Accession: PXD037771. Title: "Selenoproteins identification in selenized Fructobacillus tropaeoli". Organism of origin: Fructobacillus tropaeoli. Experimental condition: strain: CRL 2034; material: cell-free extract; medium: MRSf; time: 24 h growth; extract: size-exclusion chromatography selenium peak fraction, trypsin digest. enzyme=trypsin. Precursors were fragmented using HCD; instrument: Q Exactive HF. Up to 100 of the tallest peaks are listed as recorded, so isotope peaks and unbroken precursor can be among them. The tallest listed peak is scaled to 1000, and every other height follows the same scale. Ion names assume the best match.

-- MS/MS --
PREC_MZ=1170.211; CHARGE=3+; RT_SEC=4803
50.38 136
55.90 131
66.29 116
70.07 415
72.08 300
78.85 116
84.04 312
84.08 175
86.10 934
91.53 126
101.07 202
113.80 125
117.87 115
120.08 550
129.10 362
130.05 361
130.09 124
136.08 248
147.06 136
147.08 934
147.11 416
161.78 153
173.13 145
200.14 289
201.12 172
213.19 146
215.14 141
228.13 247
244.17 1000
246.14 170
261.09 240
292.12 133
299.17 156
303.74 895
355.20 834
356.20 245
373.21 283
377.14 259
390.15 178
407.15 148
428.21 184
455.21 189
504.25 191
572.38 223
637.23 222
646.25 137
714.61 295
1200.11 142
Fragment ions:
y2: 244.17
imm L/I: 86.10
y3-H2O: 355.20
imm F: 120.08
y1: 147.11
imm P: 70.07
y1-H2O: 129.10
imm E-H2O: 84.04
imm V: 72.08
internal NL-CO: 200.14
y3: 373.21
internal FND: 377.14
imm Y: 136.08
internal NL: 228.13
b2: 261.09
b5: 637.23
imm Q: 101.07
y4: 504.25
internal PIED: 455.21
b3-H2O: 390.15
imm K-NH3: 84.08
internal LS: 201.12
internal LS-CO: 173.13
y1-NH3: 130.09
Interpretation: EMFNDIMPIEDFQGNLSLEYVDYQLMEPK
Posterior probability: 60%